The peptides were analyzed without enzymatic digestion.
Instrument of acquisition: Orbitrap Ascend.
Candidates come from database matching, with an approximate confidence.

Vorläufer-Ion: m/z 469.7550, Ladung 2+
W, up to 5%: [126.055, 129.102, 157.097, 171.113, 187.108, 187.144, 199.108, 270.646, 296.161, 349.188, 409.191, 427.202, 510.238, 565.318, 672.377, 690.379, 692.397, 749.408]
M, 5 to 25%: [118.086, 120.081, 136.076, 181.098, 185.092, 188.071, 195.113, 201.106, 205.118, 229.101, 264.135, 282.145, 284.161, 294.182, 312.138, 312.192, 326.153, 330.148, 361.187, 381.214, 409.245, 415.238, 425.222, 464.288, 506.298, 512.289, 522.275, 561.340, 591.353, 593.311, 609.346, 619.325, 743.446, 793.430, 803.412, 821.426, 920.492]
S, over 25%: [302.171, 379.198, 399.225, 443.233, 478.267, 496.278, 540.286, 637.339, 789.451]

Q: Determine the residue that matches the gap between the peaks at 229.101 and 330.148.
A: Subtraction gives 101.047, which matches the residue mass of threonine (T) (101.048).

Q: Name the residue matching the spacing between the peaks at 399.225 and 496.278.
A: gap=97.053; residue=proline (P); residue mass=97.053

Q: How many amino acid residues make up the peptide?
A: A total of 9 residues.

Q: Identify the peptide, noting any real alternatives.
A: MPTLPPPSV, probability 90%; alternatively PMTLPPPSV, probability 10%
These differ by one swap of neighbours.

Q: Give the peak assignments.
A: 118.086 [y1] | 205.118 [y2] | 302.171 [y3] | 399.225 [y4] | 496.278 [y5] | 229.101 [b2] | 330.148 [b3] | 443.233 [b4] | 540.286 [b5] | 637.339 [b6] | 821.426 [b8] | 187.108 [y2-H2O] | 284.161 [y3-H2O] | 381.214 [y4-H2O] | 478.267 [y5-H2O] | 591.353 [y6-H2O] | 692.397 [y7-H2O] | 789.451 [y8-H2O] | 312.138 [b3-H2O] | 425.222 [b4-H2O] | 522.275 [b5-H2O] | 619.325 [b6-H2O] | 803.412 [b8-H2O] | 201.106 [a2] | 415.238 [a4] | 512.289 [a5] | 609.346 [a6] | 793.430 [a8] | 157.097 [PS-CO internal] | 171.113 [PT-CO internal] | 181.098 [PT-H2O internal] | 185.092 [PS internal] | 195.113 [PP internal] | 199.108 [PT internal] | 264.135 [PPS-H2O internal] | 282.145 [PPS internal] | 294.182 [PTL-H2O internal] | 312.192 [PTL internal] | 379.198 [PPPS internal] | 409.245 [PTLP internal] | 506.298 [PTLPP internal]

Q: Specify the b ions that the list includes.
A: b2, b3, b4, b5, b6 and b8.

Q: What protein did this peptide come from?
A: SWI/SNF-related matrix-associated actin-dependent regulator of chromatin subfamily A member 4 (SMARCA4, P51532), residues 217 to 225.

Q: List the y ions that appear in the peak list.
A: y1, y2, y3, y4 and y5.